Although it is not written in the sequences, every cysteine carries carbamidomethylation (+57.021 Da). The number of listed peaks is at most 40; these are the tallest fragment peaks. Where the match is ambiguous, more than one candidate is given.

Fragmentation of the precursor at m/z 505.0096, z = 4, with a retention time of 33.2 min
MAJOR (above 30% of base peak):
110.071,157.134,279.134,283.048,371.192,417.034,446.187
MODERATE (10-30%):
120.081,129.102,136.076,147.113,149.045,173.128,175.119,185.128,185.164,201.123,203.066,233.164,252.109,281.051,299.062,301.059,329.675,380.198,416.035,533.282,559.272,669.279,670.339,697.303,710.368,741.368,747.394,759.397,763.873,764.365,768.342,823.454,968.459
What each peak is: 110.07 -> Imm-H, 136.08 -> Imm-Y, 252.11 -> b2+, 279.13 -> y2+, 329.68 -> b6++, 371.19 -> b7-H2O++, 380.20 -> b7++, 446.19 -> b4+, 559.27 -> b5+, 759.40 -> b7+, 763.87 -> b15++
Interpretation: NHGHIVTVASVCGHGVIPY
Certainty: fairly high
Alternative assignments: none in contention
Share of listed intensity explained: 38%
Protein: 17beta-estradiol 17-dehydrogenase (HSD17B13, Q29RS1)
Residues: 163-181
Organism: Bos taurus
Measured neutral mass: 2016.009 Da
Cleavage: one end was not made by the enzyme
Residues whose order the peaks leave open: N1-H2, G3-H4, V8-G15, V16-I17, P18-Y19

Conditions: Sample origin: Bos taurus. Sample details: strain: Holstein; material: rumen epithelium. Enzymatic digestion was performed using trypsin. Instrument: Q Exactive HF; fragmentation: HCD.